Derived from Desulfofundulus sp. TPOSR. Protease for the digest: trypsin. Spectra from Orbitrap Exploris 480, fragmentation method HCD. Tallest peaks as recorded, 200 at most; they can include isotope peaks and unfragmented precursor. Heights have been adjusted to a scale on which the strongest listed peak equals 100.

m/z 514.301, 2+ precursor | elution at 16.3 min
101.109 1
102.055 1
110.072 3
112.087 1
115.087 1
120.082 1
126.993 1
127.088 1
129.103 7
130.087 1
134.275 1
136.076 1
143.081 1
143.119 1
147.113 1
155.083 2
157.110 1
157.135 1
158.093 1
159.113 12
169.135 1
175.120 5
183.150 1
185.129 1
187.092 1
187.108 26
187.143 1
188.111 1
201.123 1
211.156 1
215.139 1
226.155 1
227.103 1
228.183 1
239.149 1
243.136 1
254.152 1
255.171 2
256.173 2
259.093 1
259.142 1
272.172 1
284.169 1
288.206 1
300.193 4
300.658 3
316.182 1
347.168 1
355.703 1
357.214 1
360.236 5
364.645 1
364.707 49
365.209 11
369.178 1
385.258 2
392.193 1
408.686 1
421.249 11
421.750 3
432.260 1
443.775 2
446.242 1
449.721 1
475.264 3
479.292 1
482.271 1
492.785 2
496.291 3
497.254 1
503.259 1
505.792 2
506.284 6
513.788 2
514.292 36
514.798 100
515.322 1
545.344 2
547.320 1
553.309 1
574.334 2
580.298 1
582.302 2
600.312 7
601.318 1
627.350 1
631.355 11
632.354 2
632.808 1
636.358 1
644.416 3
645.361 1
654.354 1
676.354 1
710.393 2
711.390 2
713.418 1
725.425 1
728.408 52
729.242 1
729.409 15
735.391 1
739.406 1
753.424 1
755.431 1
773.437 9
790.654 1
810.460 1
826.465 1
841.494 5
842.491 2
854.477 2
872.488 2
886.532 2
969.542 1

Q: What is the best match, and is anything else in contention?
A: VSLPAGAEKR [98%]

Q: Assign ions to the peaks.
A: 728.408 -> y7, 364.707 -> y7 2+, 187.108 -> b2, 729.409 -> y7 isotope, 159.113 -> a2, 365.209 -> y7 2+ isotope, 631.355 -> y6, 421.249 -> y8 2+, 175.120 -> y1, 841.494 -> y8, 300.193 -> b3, 421.750 -> y8 2+ isotope, 632.354 -> y6 isotope, 710.393 -> y7-H2O, 505.792 -> p-NH3 2+, 842.491 -> y8 isotope, 188.111 -> b2 isotope, 316.182 -> y6 2+, 355.703 -> y7-H2O 2+, 157.110 -> y1-H2O, 432.260 -> y3, 102.055 -> E immonium, 158.093 -> y1-NH3, 201.123 -> internal SL, 112.087 -> R-NH3 immonium, 101.109 -> K immonium

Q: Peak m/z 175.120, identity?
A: m/z: 175.120 | Ion: y1 | Description: the last residue (R), charge 1+

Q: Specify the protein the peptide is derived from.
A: DUF4350 domain-containing protein (SAMN02745219_00205, A0A1M6AN28, Desulfofundulus thermosubterraneus), residues 179 to 188.

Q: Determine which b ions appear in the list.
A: b2 and b3.

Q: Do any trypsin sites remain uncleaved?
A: Total missed: 1 (after K9).